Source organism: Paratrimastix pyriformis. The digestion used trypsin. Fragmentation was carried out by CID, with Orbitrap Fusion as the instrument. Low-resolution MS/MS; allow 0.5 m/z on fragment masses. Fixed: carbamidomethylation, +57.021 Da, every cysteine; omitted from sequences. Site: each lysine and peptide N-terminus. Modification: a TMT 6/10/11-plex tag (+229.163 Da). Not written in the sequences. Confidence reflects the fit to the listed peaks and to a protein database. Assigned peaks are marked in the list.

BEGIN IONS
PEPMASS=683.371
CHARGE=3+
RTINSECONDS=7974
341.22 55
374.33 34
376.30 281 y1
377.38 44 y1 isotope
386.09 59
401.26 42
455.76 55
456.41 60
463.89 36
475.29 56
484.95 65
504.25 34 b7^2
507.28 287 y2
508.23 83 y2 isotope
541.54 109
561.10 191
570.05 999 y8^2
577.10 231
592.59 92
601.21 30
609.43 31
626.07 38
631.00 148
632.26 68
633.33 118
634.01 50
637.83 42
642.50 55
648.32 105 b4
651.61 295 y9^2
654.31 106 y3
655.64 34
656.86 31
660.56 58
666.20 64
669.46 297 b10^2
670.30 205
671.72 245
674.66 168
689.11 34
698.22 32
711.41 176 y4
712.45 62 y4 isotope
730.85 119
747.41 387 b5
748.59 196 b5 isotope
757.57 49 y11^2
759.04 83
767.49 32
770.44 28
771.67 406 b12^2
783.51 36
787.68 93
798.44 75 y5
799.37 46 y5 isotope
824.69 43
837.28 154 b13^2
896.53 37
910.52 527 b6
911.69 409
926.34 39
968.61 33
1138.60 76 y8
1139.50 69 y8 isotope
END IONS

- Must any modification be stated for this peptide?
  Negative.

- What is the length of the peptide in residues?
  Number of residues: 14.

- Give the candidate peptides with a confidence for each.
  SFALVYPDQSGFMK, 99%

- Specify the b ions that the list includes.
  b4, b5, b6, b7, b10, b12 and b13.

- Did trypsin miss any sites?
  None were missed.

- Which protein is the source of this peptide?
  Histone deacetylase complex subunit SAP18 (PAPYR_3402, A0ABQ8UQ20), residues 85 to 98.

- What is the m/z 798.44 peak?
  m/z 798.44 corresponds to y5, i.e. the last 5 residues (SGFMK), charge 1+.